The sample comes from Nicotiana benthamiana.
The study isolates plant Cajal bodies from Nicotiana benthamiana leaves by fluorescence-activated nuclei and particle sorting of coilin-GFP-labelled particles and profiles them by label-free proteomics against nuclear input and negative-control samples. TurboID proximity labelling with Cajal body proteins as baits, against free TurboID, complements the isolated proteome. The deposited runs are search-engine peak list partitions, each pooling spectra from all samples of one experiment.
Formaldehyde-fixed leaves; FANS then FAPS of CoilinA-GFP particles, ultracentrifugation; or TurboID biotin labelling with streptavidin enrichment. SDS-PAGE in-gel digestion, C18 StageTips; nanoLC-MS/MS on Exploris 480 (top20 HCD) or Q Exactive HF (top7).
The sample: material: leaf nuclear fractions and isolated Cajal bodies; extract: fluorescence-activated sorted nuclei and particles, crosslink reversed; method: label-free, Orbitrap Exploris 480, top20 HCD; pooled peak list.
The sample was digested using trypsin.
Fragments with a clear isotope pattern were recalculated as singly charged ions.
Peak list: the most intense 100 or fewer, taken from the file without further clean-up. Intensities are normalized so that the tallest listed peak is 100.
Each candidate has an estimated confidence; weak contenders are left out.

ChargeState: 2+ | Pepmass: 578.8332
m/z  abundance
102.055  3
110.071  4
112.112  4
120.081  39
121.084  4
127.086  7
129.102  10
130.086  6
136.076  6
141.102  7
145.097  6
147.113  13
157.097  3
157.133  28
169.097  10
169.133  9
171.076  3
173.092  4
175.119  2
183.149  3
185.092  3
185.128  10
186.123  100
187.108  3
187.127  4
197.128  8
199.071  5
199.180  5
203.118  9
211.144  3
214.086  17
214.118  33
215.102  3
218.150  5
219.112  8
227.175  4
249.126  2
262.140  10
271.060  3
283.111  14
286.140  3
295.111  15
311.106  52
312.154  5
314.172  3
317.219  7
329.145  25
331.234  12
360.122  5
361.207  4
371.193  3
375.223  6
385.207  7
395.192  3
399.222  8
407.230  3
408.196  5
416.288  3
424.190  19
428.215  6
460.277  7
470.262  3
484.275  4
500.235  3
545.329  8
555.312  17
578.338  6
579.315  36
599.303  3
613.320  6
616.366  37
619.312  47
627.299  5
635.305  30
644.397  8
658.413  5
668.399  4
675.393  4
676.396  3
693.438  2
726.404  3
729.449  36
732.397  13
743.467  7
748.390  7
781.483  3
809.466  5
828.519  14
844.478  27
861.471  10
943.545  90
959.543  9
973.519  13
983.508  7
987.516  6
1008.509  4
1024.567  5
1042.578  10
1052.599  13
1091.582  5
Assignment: NVDVLGVELAK
Probability: 99%
Modified residues: none | Mass error: +1.6 ppm | Explained intensity: 37% | Precursor neutral mass: 1155.652 Da | Residues whose order the peaks leave open: N1-V2, G6-V7
Fragment assignments: 102.055 is immonium E; 129.102 is y1-H2O; 130.086 is y1-NH3; 147.113 is y1; 186.123 is a2; 187.127 is a2 M+1; 214.118 is b2; 218.150 is y2; 286.140 is int GVE; 314.172 is int VDV; 329.145 is b3; 331.234 is y3; 385.207 is int DVLG; 399.222 is int LGVE; 428.215 is b4; 460.277 is y4; 616.366 is y6; 729.449 is y7; 828.519 is y8; 943.545 is y9